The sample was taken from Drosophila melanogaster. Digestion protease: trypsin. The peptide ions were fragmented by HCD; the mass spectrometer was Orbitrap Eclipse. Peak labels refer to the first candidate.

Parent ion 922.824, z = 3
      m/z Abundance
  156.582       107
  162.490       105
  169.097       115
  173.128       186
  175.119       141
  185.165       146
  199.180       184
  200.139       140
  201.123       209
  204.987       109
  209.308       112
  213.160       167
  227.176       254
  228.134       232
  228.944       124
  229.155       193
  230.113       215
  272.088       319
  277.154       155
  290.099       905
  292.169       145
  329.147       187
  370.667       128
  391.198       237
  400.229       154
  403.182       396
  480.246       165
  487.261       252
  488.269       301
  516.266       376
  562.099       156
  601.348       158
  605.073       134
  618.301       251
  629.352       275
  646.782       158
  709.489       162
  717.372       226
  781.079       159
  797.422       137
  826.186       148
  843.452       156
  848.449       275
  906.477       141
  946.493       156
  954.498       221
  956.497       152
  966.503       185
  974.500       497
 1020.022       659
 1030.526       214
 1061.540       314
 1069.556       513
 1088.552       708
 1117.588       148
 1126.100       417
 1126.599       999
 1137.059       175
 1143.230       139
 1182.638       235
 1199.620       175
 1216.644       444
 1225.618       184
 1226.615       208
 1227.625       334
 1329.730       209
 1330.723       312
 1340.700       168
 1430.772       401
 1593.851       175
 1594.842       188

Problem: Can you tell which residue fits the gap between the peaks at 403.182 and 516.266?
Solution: For a gap of 113.084, the match is leucine or isoleucine (L/I), with residue mass 113.084.

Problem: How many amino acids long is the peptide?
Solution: Its length is 25 residues.

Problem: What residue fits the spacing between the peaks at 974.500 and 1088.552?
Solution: The interval measures 114.052 and matches asparagine (N), residue mass 114.043.

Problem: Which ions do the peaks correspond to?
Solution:
175.119 → y_1
400.229 → y_3
487.261 → y_4
618.301 → y_5
717.372 → y_6
974.500 → y_9
1088.552 → y_10
1216.644 → y_11
1329.730 → y_12
1430.772 → y_13
1593.851 → y_14
797.422 → y_14(2+)
954.498 → y_17(2+)
1020.022 → y_18(2+)
1069.556 → y_19(2+)
1126.100 → y_20(2+)
1182.638 → y_21(2+)
290.099 → b_3
403.182 → b_4
516.266 → b_5
629.352 → b_6
946.493 → b_9
956.497 → y_9-H2O
1199.620 → y_11-NH3
1117.588 → y_20-NH3(2+)
272.088 → b_3-H2O
488.269 → a_5
173.128 → int. SL-CO
185.165 → int. LV-CO
199.180 → int. LL-CO
200.139 → int. NL-CO
201.123 → int. SL
213.160 → int. LV
227.176 → int. LL
228.134 → int. NL
277.154 → int. LY
391.198 → int. NLY
1126.599 → y_20(2+) isotope
1330.723 → y_12 isotope
1594.842 → y_14 isotope

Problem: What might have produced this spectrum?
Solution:
1. SSDLLLVMSNLYTLKNGSLVMSPQR: confident, 99%